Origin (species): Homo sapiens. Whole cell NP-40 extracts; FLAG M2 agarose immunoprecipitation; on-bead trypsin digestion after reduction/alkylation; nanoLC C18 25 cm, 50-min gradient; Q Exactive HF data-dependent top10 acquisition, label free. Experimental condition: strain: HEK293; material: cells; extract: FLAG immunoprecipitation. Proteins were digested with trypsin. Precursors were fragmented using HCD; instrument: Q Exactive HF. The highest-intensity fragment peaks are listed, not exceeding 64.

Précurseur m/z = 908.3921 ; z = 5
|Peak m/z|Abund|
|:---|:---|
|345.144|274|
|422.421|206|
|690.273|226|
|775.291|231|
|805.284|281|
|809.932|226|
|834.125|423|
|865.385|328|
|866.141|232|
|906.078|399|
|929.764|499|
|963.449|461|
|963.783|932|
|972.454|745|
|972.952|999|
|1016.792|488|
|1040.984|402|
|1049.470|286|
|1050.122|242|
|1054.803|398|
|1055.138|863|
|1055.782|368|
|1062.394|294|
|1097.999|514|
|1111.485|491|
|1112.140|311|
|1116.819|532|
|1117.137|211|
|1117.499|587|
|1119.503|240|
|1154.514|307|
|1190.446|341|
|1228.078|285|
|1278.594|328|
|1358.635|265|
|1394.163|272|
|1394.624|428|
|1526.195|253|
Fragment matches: 972.952 (y15²⁺ isotope); 963.783 (y23³⁺ isotope); 1055.138 (y25³⁺ isotope); 972.454 (y15²⁺); 1116.819 (y26³⁺); 1097.999 (y17²⁺); 929.764 (y22³⁺); 1016.792 (y24³⁺); 963.449 (y23³⁺); 1040.984 (y16²⁺); 906.078 (y21³⁺); 1054.803 (y25³⁺); 1190.446 (b11); 1278.594 (y20²⁺); 1062.394 (b10); 1228.078 (y19²⁺); 805.284 (b7); 345.144 (b3); 1394.163 (y22²⁺); 1358.635 (y21²⁺)
Leading candidate: TQDTEDDEGAQWNC(cam)TAC(cam)TFLNHPALIRC(cam)EQC(cam)EMPRHF
Certainty: 0.90
Mods: carbamidomethylation on C14, carbamidomethylation on C17, carbamidomethylation on C28 and carbamidomethylation on C31 | Elemental formula: C188H281N57O65S5 | Calculated mass: 4536.9039 Da | Error: +4.5 ppm | Bond coverage: 14 of 36 | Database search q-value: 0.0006 | Protein's organism: Homo sapiens